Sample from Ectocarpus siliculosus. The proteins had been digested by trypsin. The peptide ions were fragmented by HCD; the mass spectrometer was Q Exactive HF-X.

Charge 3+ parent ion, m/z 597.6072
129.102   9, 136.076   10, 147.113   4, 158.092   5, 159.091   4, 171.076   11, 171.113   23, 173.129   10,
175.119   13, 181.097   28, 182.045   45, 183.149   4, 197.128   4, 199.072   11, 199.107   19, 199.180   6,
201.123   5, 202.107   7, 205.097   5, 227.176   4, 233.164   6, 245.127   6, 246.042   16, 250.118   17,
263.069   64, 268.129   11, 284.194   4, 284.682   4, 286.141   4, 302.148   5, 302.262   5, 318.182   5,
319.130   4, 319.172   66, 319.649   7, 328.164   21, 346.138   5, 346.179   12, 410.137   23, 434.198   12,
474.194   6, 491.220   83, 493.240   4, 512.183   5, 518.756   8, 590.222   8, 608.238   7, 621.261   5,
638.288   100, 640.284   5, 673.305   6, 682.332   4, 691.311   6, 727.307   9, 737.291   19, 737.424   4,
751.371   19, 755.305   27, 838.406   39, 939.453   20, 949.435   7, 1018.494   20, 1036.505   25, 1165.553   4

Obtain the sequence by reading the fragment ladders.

The precursor, m/z 597.6072 with charge state 3+, has neutral mass 1789.800 Da.

Reading from the C-terminal end, the y series starts at water plus a proton (19.018):
y1 175.119: +156.101 = R
y3 319.172: +144.053 = a gap, perhaps G + S
y4 434.198: +115.026 = D
y5 491.220: +57.022 = G
y6 638.288: +147.068 = F
y7 751.371: +113.083 = L/I
y8 838.406: +87.035 = S
y9 939.453: +101.047 = T
y10 1036.505: +97.052 = P
MH+ minus the last y ion: 754.30 = residues not identified by this step

Start at 1.007 (a proton) and follow the b series from the N-terminus:
b2 263.069: +262.062 = a gap, perhaps D + M(+15.99), or M + M
b3 410.137: +147.068 = F
b5 608.238: +198.101 = a gap, perhaps P + T
b6 755.305: +147.067 = F

From these steps alone: (262.062 Da)F(198.101 Da)FPTSLFGD(144.053 Da)R. L is written for L/I.

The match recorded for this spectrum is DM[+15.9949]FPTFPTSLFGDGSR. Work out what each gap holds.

DM[+15.9949] accounts for the 262.062 gap (calc. 262.062).
PT accounts for the 198.101 gap (calc. 198.100).
GS accounts for the 144.053 gap (calc. 144.053).
Its calculated mass is 1789.798 Da, and the precursor gives 1789.800.

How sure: high
Labelled peaks:
* 638.288 = y6+
* 491.220 = y5+
* 319.172 = y3+
* 263.069 = b2+
* 838.406 = y8+
* 181.097 = int(PT-H2O)
* 755.305 = b6+
* 1036.505 = y10+
* 410.137 = b3+
* 171.113 = int(PT-CO)
* 328.164 = int(FPT-H2O)
* 1018.494 = y10-H2O+
* 939.453 = y9+
* 751.371 = y7+
* 737.291 = b6-H2O+
* 199.107 = int(PT)
* 175.119 = y1+
* 346.179 = int(FPT)
* 434.198 = y4+
* 268.129 = int(PTS-H2O)
* 199.072 = b2-CH4SO+
* 173.129 = int(SL-CO)
* 727.307 = a6+
* 590.222 = b5-H2O+
* 518.756 = y10++
* 608.238 = b5+
* 319.649 = y6++
* 691.311 = b6-CH4SO+
* 245.127 = y2-NH3+
* 474.194 = y5-NH3+
* 346.138 = b3-CH4SO+
* 201.123 = int(SL)
* 302.148 = y3-NH3+
* 205.097 = int(FG)
* 158.092 = y1-NH3+
* 318.182 = int(LFG)
* 621.261 = y6-NH3+
* 682.332 = y13-H2O++
* 286.141 = int(PTS)
* 1165.553 = y11-H2O+